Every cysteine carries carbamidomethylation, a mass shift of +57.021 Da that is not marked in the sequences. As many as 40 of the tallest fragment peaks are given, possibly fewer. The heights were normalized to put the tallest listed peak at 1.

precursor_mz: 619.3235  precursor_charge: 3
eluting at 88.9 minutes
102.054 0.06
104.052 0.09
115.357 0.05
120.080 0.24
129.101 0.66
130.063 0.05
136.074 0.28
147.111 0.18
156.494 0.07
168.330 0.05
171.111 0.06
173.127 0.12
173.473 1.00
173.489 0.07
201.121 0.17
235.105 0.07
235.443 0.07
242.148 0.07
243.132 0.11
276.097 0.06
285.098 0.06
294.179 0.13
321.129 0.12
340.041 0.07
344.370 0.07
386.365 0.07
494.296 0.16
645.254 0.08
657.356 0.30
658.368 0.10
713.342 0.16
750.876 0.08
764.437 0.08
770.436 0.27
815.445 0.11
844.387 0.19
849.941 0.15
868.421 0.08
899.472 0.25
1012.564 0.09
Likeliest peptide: AKPTDAEMLEIYSLFK [99%]
Formula: C85H134N18O26S; Mass error: +2.7 ppm; Intensity explained: 51%; Bond coverage: 8 of 15; Observed mass: 1854.949 Da
Labelled peaks: 102.054 immonium E, 104.052 immonium M, 120.080 immonium F, 129.101 y1-H2O, 136.074 immonium Y, 147.111 y1, 294.179 y2, 494.296 y4, 645.254 int(PTDAEM), 657.356 y5, 713.342 b7, 770.436 y6, 844.387 b8, 899.472 y7, 1012.564 y8

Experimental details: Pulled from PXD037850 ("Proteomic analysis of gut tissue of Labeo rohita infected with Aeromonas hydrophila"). The sample is from Labeo rohita. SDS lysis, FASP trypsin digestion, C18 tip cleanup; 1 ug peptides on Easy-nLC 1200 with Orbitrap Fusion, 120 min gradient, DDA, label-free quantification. Recorded for this sample: material: intestine tissue; treatment: vehicle (PBS injection); time: 48 hours post infection. Proteins were digested with trypsin. Tandem mass spectra were obtained on Orbitrap Fusion by means of HCD fragmentation.